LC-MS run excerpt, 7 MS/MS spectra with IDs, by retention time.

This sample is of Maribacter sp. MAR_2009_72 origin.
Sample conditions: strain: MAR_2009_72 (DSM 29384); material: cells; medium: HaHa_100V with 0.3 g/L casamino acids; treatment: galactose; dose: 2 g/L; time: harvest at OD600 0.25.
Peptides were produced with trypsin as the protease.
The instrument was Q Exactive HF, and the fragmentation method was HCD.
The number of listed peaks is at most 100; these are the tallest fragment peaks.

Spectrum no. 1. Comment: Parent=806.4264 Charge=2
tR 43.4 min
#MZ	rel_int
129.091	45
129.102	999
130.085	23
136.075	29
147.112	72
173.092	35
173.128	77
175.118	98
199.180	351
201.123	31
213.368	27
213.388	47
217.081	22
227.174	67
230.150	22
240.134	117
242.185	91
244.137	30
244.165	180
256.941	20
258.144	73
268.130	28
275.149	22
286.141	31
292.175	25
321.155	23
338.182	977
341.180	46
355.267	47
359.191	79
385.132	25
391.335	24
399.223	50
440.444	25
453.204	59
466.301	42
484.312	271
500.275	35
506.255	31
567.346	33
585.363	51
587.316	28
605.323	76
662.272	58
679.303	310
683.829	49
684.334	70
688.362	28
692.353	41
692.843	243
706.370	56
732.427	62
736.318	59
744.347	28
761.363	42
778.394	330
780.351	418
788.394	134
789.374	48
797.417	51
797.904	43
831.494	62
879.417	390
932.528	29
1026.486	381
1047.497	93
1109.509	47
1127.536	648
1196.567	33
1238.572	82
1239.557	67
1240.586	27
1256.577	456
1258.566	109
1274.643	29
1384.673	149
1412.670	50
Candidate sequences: {"LIKETFVTPEDYR isolated at M+1": 0.99}
Chemical formula: C74H115N17O23
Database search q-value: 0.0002
Residues whose order the peaks leave open: P9-E10
Peak annotations: imm. Y = 136.075 | int. VT-CO = 173.128 | y1 = 175.118 | a2 = 199.180 | int. VT = 201.123 | b2 = 227.174 | int. KE-CO = 230.150 | int. KE-H2O = 240.134 | int. IK = 242.185 | int. KE = 258.144 | y2-NH3 = 321.155 | y2 = 338.182 | int. KET-H2O = 341.180 | b3 = 355.267 | int. KET = 359.191 | y3 = 453.204 | b4-H2O = 466.301 | b4 = 484.312 | b5-H2O = 567.346 | b5 = 585.363 | y5-NH3 = 662.272 | y5 = 679.303 | y11-H2O++ = 683.829 | y11-NH3++ = 684.334 | y11++ = 692.843 | b6 = 732.427 | y6 = 780.351 | prec-NH3++ = 797.417 | b7 = 831.494 | y7 = 879.417 | y8 = 1026.486 | y9-H2O = 1109.509 | y9 = 1127.536 | y10-H2O = 1238.572 | y10-NH3 = 1239.557 | y10 = 1256.577 | y11 = 1384.673

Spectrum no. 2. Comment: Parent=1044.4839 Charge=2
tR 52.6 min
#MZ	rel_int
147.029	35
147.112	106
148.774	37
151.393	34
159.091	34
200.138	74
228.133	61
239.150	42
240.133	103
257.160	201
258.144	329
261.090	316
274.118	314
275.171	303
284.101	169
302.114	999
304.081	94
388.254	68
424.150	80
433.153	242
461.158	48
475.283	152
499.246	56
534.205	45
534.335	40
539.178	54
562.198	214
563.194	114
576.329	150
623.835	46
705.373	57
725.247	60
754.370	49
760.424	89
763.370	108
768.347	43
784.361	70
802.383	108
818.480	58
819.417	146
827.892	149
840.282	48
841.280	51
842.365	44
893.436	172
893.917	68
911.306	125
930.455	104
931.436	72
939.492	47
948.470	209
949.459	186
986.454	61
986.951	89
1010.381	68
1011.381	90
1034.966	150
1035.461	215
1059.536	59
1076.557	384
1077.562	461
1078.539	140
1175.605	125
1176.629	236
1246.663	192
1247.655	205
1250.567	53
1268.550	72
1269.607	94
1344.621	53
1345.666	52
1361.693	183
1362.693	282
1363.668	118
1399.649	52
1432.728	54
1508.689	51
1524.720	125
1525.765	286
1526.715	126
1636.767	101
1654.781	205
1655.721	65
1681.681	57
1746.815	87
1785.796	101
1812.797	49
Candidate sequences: {"DWMEYDAVKENETSIQK isolated at M+2": 0.99}
Chemical formula: C90H136N22O33S
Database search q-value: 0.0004
Residues whose order the peaks leave open: D1-W2
Peak annotations: y1 = 147.112 | imm. W = 159.091 | y2-H2O = 257.160 | y2-NH3 = 258.144 | int. ME = 261.090 | a2 = 274.118 | y2 = 275.171 | b2-H2O = 284.101 | b2 = 302.114 | y3 = 388.254 | int. MEY = 424.150 | b3 = 433.153 | y4 = 475.283 | int. MEYD = 539.178 | b4 = 562.198 | y5 = 576.329 | y11++ = 623.835 | y6 = 705.373 | b5 = 725.247 | y13-NH3++ = 754.370 | y7-NH3 = 802.383 | y7 = 819.417 | b6 = 840.282 | b6 iso1 = 841.280 | b7 = 911.306 | y8-H2O = 930.455 | y8-NH3 = 931.436 | y8 = 948.470 | b8 = 1010.381 | b8 iso1 = 1011.381 | prec-NH3++ = 1034.966 | prec-NH3++ iso1 = 1035.461 | y9-NH3 = 1059.536 | y9 = 1076.557 | y9 iso1 = 1077.562 | y10 = 1175.605 | y11 = 1246.663 | y12 = 1361.693 | y12 iso1 = 1362.693 | y14-NH3 = 1636.767 | b14-NH3 = 1681.681

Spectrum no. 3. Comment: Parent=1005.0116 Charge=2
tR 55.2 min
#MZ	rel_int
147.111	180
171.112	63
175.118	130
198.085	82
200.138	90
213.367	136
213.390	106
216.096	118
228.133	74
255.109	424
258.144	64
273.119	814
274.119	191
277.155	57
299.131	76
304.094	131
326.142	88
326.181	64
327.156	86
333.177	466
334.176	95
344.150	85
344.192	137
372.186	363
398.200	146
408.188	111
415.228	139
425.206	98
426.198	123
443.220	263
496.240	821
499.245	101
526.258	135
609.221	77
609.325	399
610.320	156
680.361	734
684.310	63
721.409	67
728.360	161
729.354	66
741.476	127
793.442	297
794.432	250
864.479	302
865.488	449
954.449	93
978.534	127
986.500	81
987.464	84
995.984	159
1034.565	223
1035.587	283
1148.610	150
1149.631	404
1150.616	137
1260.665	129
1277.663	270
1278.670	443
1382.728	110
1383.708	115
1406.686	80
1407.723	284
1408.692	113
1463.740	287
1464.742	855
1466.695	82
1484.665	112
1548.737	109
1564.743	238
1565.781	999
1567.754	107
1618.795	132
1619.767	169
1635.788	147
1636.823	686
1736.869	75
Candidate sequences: {"GSQVATGEENGLAIAIYGEK isolated at M+2": 0.95}
Chemical formula: C86H139N23O32
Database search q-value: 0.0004
Residues whose order the peaks leave open: G1-Q3, G7-E8, N10-L12, G18-E19
Peak annotations: y1 = 147.111 | b3-H2O = 255.109 | y2-H2O = 258.144 | b3 = 273.119 | y3 = 333.177 | int. IYG = 334.176 | a4 = 344.192 | b4 = 372.186 | a5 = 415.228 | b5-H2O = 425.206 | b5-NH3 = 426.198 | b5 = 443.220 | y4 = 496.240 | b6-H2O = 526.258 | y5 = 609.325 | y6 = 680.361 | y7 = 793.442 | y8 = 864.479 | y8 iso1 = 865.488 | y11 = 1148.610 | y12-NH3 = 1260.665 | y12 = 1277.663 | y12 iso1 = 1278.670 | y14 = 1463.740 | y14 iso1 = 1464.742 | y16-NH3 = 1618.795

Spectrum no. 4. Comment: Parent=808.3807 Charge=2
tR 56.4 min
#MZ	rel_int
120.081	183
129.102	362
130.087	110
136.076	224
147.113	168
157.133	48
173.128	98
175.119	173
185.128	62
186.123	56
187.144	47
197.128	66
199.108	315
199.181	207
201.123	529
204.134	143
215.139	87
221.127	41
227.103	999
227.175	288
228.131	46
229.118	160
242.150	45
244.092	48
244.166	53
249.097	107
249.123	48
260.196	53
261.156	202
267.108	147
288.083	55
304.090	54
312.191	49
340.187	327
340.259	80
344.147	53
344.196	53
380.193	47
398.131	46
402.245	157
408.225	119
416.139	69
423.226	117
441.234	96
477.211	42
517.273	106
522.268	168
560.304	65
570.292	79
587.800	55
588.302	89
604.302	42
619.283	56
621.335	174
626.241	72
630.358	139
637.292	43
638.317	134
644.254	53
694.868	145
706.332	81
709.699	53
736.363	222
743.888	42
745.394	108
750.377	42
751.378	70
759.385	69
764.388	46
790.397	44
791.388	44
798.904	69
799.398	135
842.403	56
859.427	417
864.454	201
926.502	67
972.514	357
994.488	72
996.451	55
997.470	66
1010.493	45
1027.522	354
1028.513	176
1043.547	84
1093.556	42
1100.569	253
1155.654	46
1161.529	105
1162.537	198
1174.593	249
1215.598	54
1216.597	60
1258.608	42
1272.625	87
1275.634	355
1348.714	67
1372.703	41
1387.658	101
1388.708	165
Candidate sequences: {"DIN[Deamidated]GDGAINDLDQVR": 0.99}
Chemical formula: C65H106N20O28
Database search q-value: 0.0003
Residues whose order the peaks leave open: D1-I2, Q13-V14
Peak annotations: y1 = 175.119 | a2 = 201.123 | b2 = 229.118 | int. GAI = 242.150 | int. DGA = 244.092 | int. N[Deamidated]GD = 288.083 | b3 = 344.147 | y3 = 402.245 | y4 = 517.273 | b7-H2O = 626.241 | y5 = 630.358 | b7 = 644.254 | y6 = 745.394 | y7-NH3 = 842.403 | y7 = 859.427 | y8 = 972.514 | y9 = 1043.547 | y10 = 1100.569 | y11 = 1215.598 | y11 iso1 = 1216.597 | y12 = 1272.625 | y13 = 1387.658

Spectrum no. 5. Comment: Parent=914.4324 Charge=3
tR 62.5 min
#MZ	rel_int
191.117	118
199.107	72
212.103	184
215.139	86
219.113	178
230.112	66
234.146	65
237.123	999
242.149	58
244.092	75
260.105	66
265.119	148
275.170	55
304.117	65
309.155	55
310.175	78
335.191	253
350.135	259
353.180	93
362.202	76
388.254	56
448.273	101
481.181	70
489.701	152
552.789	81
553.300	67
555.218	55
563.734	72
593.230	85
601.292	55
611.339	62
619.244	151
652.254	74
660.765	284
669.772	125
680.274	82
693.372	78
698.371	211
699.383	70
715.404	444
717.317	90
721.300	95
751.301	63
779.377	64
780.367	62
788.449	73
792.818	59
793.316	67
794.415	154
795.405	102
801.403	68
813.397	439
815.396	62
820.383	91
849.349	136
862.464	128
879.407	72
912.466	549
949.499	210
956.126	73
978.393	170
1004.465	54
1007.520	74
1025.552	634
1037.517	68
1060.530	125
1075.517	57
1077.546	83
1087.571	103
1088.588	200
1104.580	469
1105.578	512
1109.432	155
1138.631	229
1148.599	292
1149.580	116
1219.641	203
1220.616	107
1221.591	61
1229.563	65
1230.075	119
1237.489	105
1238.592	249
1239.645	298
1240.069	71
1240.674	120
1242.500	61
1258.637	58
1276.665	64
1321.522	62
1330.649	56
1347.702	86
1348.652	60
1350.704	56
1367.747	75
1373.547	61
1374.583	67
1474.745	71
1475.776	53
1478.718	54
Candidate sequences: {"TYPNDEHQQEMQTLLVDSYITSK isolated at M+1": 0.99}
Chemical formula: C118H182N30O43S
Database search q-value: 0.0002
Residues whose order the peaks leave open: T1-Y2, P3-D5, E6-E10, S22-K23
Peak annotations: y2 = 234.146 | a2 = 237.123 | b2 = 265.119 | y3 = 335.191 | y4 = 448.273 | int. PNDEH = 593.230 | y5 = 611.339 | y6 = 698.371 | b12++ = 751.301 | b13-H2O++ = 792.818 | b13-NH3++ = 793.316 | y7 = 813.397 | y8 = 912.466 | y9 = 1025.552 | y18++ = 1075.517 | y10 = 1138.631 | y21-H2O++ = 1229.563 | y21-NH3++ = 1230.075 | y21++ = 1238.592 | b10 = 1242.500 | y12-NH3 = 1350.704 | y12 = 1367.747 | b11 = 1373.547

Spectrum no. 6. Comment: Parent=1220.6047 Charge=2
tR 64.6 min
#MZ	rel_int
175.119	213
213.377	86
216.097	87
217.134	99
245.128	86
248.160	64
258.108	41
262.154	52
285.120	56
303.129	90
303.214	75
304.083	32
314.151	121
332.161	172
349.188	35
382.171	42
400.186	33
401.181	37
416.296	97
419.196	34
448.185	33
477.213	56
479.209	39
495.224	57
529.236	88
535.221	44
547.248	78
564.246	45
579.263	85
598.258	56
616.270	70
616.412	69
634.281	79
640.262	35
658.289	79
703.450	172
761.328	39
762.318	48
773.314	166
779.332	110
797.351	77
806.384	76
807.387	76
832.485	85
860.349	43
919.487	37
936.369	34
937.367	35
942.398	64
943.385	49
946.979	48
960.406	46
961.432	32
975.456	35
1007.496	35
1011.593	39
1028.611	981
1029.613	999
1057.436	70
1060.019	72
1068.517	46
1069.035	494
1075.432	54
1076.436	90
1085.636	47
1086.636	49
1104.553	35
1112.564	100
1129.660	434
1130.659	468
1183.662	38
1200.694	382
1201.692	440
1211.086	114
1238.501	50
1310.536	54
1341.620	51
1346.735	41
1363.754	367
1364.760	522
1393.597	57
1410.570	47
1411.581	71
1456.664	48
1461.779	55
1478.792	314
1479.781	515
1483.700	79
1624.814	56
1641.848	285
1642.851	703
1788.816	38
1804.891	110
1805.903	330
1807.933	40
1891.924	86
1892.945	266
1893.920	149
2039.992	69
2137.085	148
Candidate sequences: {"SGASPFSYYDYATPVESSILKR isolated at M+2": 0.99}
Chemical formula: C111H164N26O36
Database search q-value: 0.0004
Residues whose order the peaks leave open: S1-A3, P14-V15, S18-I19
Peak annotations: y1 = 175.119 | b3 = 216.097 | b4-H2O = 285.120 | b4 = 303.129 | y2 = 303.214 | int. SPF-H2O = 314.151 | int. SPF = 332.161 | b5-H2O = 382.171 | b5 = 400.186 | y3 = 416.296 | int. PFSY = 495.224 | b6-H2O = 529.236 | b6 = 547.248 | b7-H2O = 616.270 | y5 = 616.412 | b7 = 634.281 | int. PFSYY = 658.289 | y6 = 703.450 | int. PFSYYD = 773.314 | b8-H2O = 779.332 | b8 = 797.351 | y7 = 832.485 | b9-H2O = 942.398 | b9 = 960.406 | y9-NH3 = 1011.593 | y9 = 1028.611 | y9 iso1 = 1029.613 | b10-H2O = 1057.436 | y18-NH3++ = 1060.019 | y18++ = 1068.517 | b10 = 1075.432 | b10 iso1 = 1076.436 | y10 = 1129.660 | y10 iso1 = 1130.659 | y11-NH3 = 1183.662 | y11 = 1200.694 | y11 iso1 = 1201.692 | prec-NH3++ = 1211.086 | b11 = 1238.501 | y12-NH3 = 1346.735 | y12 = 1363.754 | y12 iso1 = 1364.760 | b13 = 1410.570 | b13 iso1 = 1411.581 | y13 = 1478.792 | y14-NH3 = 1624.814 | y14 = 1641.848 | y14 iso1 = 1642.851 | y15 = 1804.891 | y15 iso1 = 1805.903 | y16 = 1891.924

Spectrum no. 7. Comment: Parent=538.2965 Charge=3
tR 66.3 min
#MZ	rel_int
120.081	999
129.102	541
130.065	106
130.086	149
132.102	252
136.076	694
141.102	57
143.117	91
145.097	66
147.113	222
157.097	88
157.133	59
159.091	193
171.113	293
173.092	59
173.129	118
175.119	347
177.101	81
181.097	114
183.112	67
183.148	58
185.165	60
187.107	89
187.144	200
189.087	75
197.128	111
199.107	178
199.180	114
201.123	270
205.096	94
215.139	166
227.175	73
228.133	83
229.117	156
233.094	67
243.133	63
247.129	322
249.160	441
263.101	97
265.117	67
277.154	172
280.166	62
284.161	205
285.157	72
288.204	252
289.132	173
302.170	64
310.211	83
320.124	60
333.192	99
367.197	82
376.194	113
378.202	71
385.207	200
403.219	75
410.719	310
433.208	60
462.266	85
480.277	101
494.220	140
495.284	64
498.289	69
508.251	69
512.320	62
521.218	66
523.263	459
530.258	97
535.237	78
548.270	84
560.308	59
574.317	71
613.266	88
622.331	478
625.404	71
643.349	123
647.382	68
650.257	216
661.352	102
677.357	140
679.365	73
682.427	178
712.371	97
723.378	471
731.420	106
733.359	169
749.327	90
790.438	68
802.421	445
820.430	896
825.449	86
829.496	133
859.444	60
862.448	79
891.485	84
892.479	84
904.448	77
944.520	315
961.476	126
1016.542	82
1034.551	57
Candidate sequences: {"LYTSITIPTVFNSR isolated at M+1": 0.99}
Chemical formula: C74H118N18O22
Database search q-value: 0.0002
Residues whose order the peaks leave open: L1-Y2, S4-T6, N12-S13
Peak annotations: imm. F = 120.081 | imm. Y = 136.076 | y1 = 175.119 | a2 = 249.160 | b2 = 277.154 | int. TSI-H2O = 284.161 | int. TSI = 302.170 | y3 = 376.194 | b3 = 378.202 | int. TSIT = 403.219 | y7++ = 410.719 | y4 = 523.263 | b5-H2O = 560.308 | y5 = 622.331 | b6-H2O = 661.352 | b6 = 679.365 | y6 = 723.378 | y7-H2O = 802.421 | y7 = 820.430